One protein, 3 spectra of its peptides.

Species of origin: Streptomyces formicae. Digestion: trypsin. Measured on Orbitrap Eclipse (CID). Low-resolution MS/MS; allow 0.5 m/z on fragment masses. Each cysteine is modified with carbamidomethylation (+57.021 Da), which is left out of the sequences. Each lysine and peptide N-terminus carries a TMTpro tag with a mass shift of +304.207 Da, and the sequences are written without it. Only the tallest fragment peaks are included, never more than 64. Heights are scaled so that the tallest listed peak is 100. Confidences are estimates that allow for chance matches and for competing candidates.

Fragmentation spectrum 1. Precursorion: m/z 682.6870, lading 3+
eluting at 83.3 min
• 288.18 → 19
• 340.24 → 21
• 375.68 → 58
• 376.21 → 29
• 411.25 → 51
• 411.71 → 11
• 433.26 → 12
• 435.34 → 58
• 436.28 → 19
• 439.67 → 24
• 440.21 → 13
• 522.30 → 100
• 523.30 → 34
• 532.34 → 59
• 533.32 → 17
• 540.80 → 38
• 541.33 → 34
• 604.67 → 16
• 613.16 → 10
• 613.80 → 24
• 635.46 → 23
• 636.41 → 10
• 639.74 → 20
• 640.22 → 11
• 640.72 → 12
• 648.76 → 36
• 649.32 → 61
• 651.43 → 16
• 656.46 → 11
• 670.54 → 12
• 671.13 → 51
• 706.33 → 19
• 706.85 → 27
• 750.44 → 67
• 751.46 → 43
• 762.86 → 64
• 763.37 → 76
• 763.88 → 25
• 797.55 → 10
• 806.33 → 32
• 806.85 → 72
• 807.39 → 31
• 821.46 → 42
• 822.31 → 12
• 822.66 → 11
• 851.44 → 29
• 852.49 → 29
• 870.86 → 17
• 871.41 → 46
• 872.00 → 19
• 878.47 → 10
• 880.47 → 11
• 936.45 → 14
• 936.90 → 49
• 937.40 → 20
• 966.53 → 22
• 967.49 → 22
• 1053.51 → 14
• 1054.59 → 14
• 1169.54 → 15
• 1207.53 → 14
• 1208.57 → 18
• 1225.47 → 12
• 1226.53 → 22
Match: QVFAAGDSDTDISFLR [99%]
Peak assignments:
288.18	y2
375.68	y6^2+ or b4^2+
433.26	b1
435.34	y3
436.28	y3 iso1
522.30	y4
523.30	y4 iso1
532.34	b2
533.32	b2 iso1
540.80	b8^2+
613.16	y11^2+
635.46	y5
636.41	y5 iso1
648.76	y12^2+ or b10^2+
651.43	a3
706.33	b11^2+
750.44	y6 or b4
763.37	b12^2+
797.55	b13-H2O^2+
806.85	b13^2+
821.46	b5
822.31	b5 iso1
851.44	y7
878.47	b6
936.90	b15^2+
966.53	y8
1053.51	y9
1207.53	y11-H2O
1208.57	y11-NH3
1225.47	y11

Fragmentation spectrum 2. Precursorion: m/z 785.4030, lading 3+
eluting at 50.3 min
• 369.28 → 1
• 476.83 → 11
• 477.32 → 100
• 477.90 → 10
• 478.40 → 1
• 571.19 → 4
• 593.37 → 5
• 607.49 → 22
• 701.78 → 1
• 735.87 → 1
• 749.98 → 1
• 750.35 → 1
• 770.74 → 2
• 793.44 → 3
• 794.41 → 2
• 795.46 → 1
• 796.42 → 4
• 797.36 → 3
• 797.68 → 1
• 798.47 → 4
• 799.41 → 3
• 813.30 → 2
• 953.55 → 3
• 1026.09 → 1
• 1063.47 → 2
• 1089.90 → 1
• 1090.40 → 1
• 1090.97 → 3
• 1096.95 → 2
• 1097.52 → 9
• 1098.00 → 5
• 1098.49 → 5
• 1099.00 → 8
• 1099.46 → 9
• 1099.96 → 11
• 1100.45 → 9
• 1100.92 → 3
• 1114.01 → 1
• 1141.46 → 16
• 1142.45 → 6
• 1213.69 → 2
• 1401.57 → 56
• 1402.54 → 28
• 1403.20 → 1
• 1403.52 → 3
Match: KTDPYPCASTGYTER [99%]
Peak assignments:
477.32	b3^2+
571.19	y10^2+
607.49	b5^2+
796.42	y7-NH3
797.36	y7-NH3 iso1
813.30	y7
953.55	b3
1090.97	b14^2+
1141.46	y10
1142.45	y10 iso1
1213.69	b5
1401.57	y12
1402.54	y12 iso1

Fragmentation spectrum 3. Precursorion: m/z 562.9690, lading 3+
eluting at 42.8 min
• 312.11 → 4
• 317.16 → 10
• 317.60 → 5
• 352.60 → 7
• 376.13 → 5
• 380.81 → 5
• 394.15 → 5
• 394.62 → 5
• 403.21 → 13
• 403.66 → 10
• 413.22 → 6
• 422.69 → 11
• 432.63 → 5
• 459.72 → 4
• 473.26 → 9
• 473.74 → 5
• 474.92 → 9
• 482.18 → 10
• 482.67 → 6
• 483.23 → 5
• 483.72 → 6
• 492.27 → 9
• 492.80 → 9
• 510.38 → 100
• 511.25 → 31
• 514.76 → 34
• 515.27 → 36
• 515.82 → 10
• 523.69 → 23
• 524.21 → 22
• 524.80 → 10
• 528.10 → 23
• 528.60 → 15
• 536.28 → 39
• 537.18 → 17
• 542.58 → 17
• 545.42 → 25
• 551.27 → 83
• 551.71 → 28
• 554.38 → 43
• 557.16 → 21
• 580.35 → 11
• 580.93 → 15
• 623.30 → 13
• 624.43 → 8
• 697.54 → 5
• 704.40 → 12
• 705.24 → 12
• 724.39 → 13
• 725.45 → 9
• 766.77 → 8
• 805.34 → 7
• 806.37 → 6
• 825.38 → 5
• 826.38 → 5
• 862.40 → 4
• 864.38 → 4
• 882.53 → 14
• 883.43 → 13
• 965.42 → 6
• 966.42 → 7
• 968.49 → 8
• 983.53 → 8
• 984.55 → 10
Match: ACPATGTTLPTHR [99%]
Peak assignments:
376.13	b1
422.69	b6-H2O^2+
473.26	b7-H2O^2+
482.18	b7^2+
492.27	y9^2+ or y4-H2O
510.38	y4
511.25	y4 iso1
528.10	y10^2+
536.28	b2
537.18	b2 iso1
557.16	precursor-H2O^3+
580.35	b9-H2O^2+
623.30	y5
704.40	b4
724.39	y6
805.34	b5
825.38	y7
862.40	b6
882.53	y8
983.53	y9

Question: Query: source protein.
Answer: phosphoserine phosphatase (KY5_1405c, A0A291Q4J3).

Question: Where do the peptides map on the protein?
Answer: ACPATGTTLPTHR (131-143), QVFAAGDSDTDISFLR (332-347), KTDPYPCASTGYTER (388-402).

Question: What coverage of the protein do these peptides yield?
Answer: 10%, that is 44 of 434 residues.